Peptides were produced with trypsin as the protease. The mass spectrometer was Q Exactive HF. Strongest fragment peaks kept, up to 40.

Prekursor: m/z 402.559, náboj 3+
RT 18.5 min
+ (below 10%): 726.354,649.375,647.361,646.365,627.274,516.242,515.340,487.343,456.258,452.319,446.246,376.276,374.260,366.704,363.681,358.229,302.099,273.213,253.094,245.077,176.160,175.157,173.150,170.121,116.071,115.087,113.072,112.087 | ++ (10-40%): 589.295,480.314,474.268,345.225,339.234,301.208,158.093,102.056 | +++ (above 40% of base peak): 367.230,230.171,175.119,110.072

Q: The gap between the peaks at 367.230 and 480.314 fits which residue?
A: It works out to 113.084, which fits leucine or isoleucine (L/I) (residue mass 113.084).

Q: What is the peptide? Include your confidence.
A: (+229.16)-HIHDEGLR - very high, 99%

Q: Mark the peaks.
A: 102.056 (imm. E), 110.072 (imm. H), 112.087 (imm. R-NH3), 158.093 (y1-NH3), 175.119 (y1), 230.171 (whole tag), 245.077 (internal-DE), 253.094 (internal-HD), 302.099 (internal-DEG), 339.234 (a1), 345.225 (y3), 363.681 (y6^2), 366.704 (b4^2), 367.230 (b1), 452.319 (a2), 456.258 (y4-H2O), 474.268 (y4), 480.314 (b2), 589.295 (y5), 726.354 (y6)

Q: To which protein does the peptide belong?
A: Cullin-2 (Cul2, Q9D4H8), residues 318 to 325.

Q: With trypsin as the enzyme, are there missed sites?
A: None present.

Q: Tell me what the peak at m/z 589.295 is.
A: The signal at m/z 589.295 is annotated y5: the last 5 residues (DEGLR), charge 1+.

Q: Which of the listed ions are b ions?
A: b1, b2 and b4.